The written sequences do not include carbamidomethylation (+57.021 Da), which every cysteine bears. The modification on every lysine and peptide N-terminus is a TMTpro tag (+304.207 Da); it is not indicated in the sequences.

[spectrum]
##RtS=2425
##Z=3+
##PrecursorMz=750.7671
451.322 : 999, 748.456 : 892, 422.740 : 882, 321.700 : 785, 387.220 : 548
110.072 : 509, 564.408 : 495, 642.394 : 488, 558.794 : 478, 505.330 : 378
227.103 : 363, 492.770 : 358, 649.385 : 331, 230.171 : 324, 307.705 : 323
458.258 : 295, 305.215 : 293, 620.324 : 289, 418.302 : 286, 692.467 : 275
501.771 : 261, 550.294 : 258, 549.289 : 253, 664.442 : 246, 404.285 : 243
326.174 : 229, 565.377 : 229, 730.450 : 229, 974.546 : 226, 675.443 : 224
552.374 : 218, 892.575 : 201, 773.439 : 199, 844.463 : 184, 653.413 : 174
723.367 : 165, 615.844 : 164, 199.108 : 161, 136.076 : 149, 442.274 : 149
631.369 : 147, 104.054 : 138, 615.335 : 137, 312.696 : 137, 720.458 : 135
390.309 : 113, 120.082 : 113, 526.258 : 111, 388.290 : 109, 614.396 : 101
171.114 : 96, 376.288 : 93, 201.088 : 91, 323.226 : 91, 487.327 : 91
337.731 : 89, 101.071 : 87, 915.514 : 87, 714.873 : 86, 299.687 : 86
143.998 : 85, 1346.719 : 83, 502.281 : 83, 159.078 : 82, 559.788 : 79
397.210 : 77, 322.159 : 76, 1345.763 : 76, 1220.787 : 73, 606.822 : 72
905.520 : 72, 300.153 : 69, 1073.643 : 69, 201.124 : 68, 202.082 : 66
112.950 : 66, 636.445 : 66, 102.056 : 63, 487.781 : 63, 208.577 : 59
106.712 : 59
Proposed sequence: VTHMAASNLESLQLK - 99%
Mods: only the fixed ones | Elemental formula: C86[13C]14H170N22[15N]4O29S | Calculated monoisotopic mass: 2249.2699 Da | Mass error: +4.3 ppm | Protein match: E3 ubiquitin-protein ligase DZIP3 (Dzip3, Q7TPV2) | Residues: 894-908 | Observed mass: 2249.279 Da | Residues whose order the peaks leave open: none
Annotated peaks:
* 451.322 = y1
* 564.408 = y2
* 692.467 = y3
* 892.575 = y5
* 404.285 = b1
* 505.330 = b2
* 642.394 = b3
* 321.700 = b3++
* 773.439 = b4
* 387.220 = b4++
* 844.463 = b5
* 422.740 = b5++
* 915.514 = b6
* 458.258 = b6++
* 501.771 = b7++
* 558.794 = b8++
* 615.335 = b9++
* 723.367 = b11++
* 675.443 = y3-NH3
* 487.327 = b2-H2O
* 312.696 = b3-H2O++
* 492.770 = b7-H2O++
* 606.822 = b9-NH3++
* 714.873 = b11-NH3++
* 376.288 = a1
* 614.396 = a3
* 159.078 = internal AS
* 201.124 = internal SL
* 202.082 = internal SN
* 101.071 = imm Q
* 102.056 = imm E
* 104.054 = imm M
* 110.072 = imm H
* 305.215 = cleaved tag

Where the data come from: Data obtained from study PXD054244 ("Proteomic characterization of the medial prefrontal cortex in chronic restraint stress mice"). In terms of species, the sample is from Mus musculus. Sample conditions: material: medial prefrontal cortex. Enzyme: trypsin. MS used: Orbitrap Fusion Lumos.